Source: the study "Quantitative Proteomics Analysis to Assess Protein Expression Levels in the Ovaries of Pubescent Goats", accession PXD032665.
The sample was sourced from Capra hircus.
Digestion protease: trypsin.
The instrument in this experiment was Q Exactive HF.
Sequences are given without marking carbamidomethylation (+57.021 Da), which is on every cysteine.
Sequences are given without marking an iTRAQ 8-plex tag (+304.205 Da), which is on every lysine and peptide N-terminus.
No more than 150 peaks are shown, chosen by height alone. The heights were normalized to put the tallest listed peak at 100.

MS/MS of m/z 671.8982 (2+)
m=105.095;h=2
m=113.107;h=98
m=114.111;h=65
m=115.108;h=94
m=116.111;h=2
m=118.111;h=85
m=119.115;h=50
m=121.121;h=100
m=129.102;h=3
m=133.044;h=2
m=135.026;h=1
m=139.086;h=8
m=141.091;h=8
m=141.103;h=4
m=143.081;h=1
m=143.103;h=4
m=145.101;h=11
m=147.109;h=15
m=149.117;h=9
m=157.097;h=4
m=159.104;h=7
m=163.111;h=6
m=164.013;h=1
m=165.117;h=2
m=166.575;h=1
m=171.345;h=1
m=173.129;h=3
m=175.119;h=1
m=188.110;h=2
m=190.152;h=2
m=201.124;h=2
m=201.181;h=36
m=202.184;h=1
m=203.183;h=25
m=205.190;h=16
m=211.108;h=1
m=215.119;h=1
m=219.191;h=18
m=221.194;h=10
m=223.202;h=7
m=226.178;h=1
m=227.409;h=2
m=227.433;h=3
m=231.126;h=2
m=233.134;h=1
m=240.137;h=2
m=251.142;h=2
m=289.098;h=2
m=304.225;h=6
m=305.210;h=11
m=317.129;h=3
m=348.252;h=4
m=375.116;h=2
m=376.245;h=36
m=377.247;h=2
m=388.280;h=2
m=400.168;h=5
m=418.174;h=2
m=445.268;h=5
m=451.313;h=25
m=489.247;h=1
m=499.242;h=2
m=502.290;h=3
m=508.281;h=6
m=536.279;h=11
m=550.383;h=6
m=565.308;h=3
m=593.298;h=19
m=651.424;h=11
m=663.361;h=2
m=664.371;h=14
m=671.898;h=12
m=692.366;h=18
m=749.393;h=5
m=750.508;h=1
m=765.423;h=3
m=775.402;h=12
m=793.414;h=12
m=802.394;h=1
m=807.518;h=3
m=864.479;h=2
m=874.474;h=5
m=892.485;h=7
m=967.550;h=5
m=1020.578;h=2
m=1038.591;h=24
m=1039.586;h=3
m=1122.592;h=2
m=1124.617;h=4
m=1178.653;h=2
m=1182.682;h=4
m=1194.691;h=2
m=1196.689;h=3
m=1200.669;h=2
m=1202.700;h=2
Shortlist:
1. ACGVTVK, 0.99
Modifications: only the fixed ones
Calculated mass: 1341.7900 Da
Precursor mass error: -6.1 ppm
Explained intensity: 70%
Backbone bonds with an ion: 6 of 6
Protein: All-trans-retinol 13,14-reductase (RETSAT, A0A452DUL4)
Residues: 330-336
Order taken from the database: none
Peak labels:
121.121 → reporter
113.107 → reporter
115.108 → reporter
118.111 → reporter
114.111 → reporter
119.115 → reporter
376.245 → b1
451.313 → y1
593.298 → b3
692.366 → b4
664.371 → a4
775.402 → b5-H2O
793.414 → b5
671.898 → precursor++
651.424 → y3
536.279 → b2
305.210 → intact tag
892.485 → b6
508.281 → a2
550.383 → y2
874.474 → b6-H2O
967.550 → y6
348.252 → a1
317.129 → int. CGV
765.423 → a5
565.308 → a3
807.518 → y5
116.111 → reporter
418.174 → int. CGVT
377.247 → b1 isotope
133.044 → imm. C(cam)
750.508 → y4